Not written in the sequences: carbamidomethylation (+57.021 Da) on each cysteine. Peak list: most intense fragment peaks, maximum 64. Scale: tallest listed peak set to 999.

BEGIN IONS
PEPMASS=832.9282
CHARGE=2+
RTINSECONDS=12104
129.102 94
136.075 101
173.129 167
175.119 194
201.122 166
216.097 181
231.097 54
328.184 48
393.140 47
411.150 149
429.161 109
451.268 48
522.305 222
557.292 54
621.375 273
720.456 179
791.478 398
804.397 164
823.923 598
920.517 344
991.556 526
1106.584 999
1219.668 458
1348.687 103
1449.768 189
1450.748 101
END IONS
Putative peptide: QSTELDAEAVVAYLR
Reliability: 99%
PTMs: none
Chemical formula: C72H117N19O26
Monoisotopic mass: 1663.8417 Da
Precursor mass error: +0.1 ppm
Matched intensity: 79%
Protein match: DUF484 family protein (PP_5229, Q88CF2)
Protein positions: 11-25
Taxon: Pseudomonas putida
Precursor neutral mass: 1663.842 Da
What each peak is: {"y10": 1106.584, "precursor-H2O 2+": 823.923, "y9": 991.556, "y11": 1219.668, "y7": 791.478, "y8": 920.517, "y5": 621.375, "y4": 522.305, "y1": 175.119, "y13": 1449.768, "b2": 216.097, "b4-NH3": 429.161, "Y immonium": 136.075, "int(TE)": 231.097, "y3": 451.268}

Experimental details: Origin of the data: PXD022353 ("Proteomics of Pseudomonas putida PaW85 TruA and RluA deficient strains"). Sample source (organism): Pseudomonas putida KT2440. Experimental condition: strain: PaW85 (KT2440 isogenic); material: whole cells; genotype: wild type; medium: M9 glucose + casamino acids; time: mid-log phase. The sample was digested using trypsin. Run on LTQ Orbitrap XL.